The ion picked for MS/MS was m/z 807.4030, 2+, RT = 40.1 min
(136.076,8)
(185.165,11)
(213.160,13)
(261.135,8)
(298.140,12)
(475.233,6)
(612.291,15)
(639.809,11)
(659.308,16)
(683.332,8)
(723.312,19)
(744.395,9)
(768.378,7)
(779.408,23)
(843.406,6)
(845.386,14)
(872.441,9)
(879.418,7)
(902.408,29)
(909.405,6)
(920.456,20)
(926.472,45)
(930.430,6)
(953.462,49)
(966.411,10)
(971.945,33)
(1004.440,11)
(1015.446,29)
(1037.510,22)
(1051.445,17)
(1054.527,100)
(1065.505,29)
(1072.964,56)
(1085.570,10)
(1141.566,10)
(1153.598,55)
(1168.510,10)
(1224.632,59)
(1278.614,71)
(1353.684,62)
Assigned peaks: 779.408 = y6, 926.472 = y7, 1054.527 = y8, 1153.598 = y9, 1224.632 = y10, 1353.684 = y11, 1037.510 = y8-NH3, 298.140 = int PEA, 136.076 = Imm-Y
Peptide candidates:
#1 YPEAVQFYQEALR, probability 99%
Modifications: none; Theoretical neutral mass: 1612.7886 Da; Error: +1.8 ppm; Backbone bonds with an ion: 6 of 12; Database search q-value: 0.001; Source protein: STI1 domain-containing protein (PPAR00522_LOCUS22116, A0A7S0VN33); Location: 418-430; Residues whose order the peaks leave open: Y1-P2, Y8-R13

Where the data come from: organism=Polytomella sp. SAG 198.80. Sample details: strain: SAG 198.80; material: cells; medium: HBP medium with butyrate (1 gC/L); time: exponential growth phase. The digesting enzyme was trypsin. Instrument used: Q Exactive HF.